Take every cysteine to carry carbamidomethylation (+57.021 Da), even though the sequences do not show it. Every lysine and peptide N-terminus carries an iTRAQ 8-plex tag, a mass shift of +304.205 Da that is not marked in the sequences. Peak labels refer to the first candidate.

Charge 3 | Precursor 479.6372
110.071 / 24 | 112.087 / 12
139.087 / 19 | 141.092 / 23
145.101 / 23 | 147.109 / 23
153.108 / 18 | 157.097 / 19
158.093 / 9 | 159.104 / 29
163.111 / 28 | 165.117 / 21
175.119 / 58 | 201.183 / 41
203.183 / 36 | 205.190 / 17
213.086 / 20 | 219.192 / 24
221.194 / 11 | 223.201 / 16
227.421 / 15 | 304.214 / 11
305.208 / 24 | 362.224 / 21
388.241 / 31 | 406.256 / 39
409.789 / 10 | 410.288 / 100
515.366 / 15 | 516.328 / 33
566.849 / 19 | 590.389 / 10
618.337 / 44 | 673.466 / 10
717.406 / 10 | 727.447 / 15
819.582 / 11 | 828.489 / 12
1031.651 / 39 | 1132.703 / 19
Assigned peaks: 175.12 [y1], 304.21 [y2^2], 819.58 [y4], 410.29 [y4^2], 1031.65 [y6], 516.33 [y6^2], 406.26 [b1], 618.34 [b3], 717.41 [b4], 158.09 [y1-17], 590.39 [y2-17], 112.09 [Imm-R-17]
Proposed peptides:
1) TPDVLKR (confidence 0.99)
Backbone bonds with an ion: 5 of 6 | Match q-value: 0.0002

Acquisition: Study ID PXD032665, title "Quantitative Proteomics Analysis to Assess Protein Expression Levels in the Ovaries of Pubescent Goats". Taxon: Capra hircus. Sample conditions: strain: Anhui white goat; material: ovary; itraq mix: prepubertal and pubertal ovaries. Digestion enzyme: trypsin. These spectra were measured on Q Exactive HF.